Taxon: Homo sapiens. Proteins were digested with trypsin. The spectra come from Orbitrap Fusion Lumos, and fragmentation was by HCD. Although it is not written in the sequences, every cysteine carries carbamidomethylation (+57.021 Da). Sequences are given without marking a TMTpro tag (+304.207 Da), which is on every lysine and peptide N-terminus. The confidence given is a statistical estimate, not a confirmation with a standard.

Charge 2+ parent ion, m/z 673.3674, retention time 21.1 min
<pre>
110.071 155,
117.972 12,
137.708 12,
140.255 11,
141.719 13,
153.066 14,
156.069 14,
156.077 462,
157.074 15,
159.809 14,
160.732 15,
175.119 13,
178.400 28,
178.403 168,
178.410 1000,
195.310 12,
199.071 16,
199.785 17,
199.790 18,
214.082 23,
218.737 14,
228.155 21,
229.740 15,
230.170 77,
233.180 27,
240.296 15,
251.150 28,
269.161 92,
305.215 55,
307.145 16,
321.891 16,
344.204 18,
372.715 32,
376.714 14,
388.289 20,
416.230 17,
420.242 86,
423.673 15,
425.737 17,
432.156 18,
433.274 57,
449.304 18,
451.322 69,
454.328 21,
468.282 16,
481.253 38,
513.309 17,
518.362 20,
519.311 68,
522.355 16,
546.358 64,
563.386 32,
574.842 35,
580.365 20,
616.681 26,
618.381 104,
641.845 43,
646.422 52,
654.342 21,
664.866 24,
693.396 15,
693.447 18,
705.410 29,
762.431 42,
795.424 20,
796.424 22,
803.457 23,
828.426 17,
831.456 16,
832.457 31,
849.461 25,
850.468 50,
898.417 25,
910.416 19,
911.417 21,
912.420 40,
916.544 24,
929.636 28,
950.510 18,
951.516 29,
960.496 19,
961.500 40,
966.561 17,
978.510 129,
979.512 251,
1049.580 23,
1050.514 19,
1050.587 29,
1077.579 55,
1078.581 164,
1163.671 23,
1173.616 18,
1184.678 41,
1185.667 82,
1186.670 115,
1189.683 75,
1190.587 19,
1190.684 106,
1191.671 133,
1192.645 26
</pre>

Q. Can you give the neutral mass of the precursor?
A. By the relation M = (m/z − 1.00728) × 2, M is 1344.720 Da.

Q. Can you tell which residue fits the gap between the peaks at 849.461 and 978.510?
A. The spacing comes out at 129.049. That corresponds to glutamate (E), residue mass 129.043.

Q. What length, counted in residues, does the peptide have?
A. 10 residues long.

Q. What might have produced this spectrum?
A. DVVSGSEVLH
Estimated probability: 99%
Could also be: n/a

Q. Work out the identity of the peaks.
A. y1 (156.077), Imm-H (110.071), b7 (978.510), b3 (618.381), y2 (269.161), b1 (420.242), b2 (519.311), whole tag (305.215), b8 (1077.579), b5 (762.431), b4 (705.410), a8 iso1 (1050.587), y2-18 (251.150), b6 (849.461), a8 (1049.580), b7-18 (960.496), a7 (950.510), b6-18 (831.456)

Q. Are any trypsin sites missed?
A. Zero.

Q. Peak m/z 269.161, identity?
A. The peak at m/z 269.161 is the ion y2, which here means the last 2 residues (LH), charge 1+.

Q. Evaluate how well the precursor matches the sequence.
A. The error is -0.5 ppm, given a calculated m/z of 673.3678.

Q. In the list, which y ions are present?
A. y1 and y2.